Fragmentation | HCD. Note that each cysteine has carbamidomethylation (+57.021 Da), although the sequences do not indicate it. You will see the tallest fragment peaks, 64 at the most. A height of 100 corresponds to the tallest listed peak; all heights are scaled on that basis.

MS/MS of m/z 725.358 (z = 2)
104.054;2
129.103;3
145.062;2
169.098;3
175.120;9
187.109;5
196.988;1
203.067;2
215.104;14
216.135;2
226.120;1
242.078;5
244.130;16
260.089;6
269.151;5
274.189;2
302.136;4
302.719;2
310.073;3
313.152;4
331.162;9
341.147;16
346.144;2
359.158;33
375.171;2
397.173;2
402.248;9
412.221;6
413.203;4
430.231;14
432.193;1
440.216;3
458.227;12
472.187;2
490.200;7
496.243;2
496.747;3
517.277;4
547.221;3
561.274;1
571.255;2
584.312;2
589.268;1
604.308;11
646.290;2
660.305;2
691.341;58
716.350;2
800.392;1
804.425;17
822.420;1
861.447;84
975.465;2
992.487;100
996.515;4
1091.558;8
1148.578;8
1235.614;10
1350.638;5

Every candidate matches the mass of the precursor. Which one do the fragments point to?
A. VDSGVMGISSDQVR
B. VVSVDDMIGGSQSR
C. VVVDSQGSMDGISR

A (VDSGVMGISSDQVR). Matched b and y fragment ions: 20 for A, 2 for B and 2 for C.

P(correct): 99%
Fragment annotation: 992.49: y9 | 861.45: y8 | 691.34: y6 | 359.16: b4 | 804.43: y7 | 244.13: internal SGV | 341.15: b4-H2O | 430.23: a5 | 215.10: b2 | 458.23: b5 | 604.31: y5 | 1235.61: y12 | 331.16: a4 | 402.25: y3 | 175.12: y1 | 1148.58: y11 | 1091.56: y10 | 260.09: internal DSG | 187.11: a2 | 1350.64: y13 | 242.08: internal DSG-H2O | 302.14: b3 | 517.28: y4 | 440.22: b5-H2O | 496.75: y9++ | 975.47: y9-NH3 | 104.05: Imm-M | 375.17: internal SGVM | 646.29: b7 | 274.19: y2 | 203.07: internal DS | 716.35: precursor-H2O++ | 145.06: internal SG | 571.26: b6-H2O | 589.27: b6 | 561.27: a6 | 226.12: internal SGV-H2O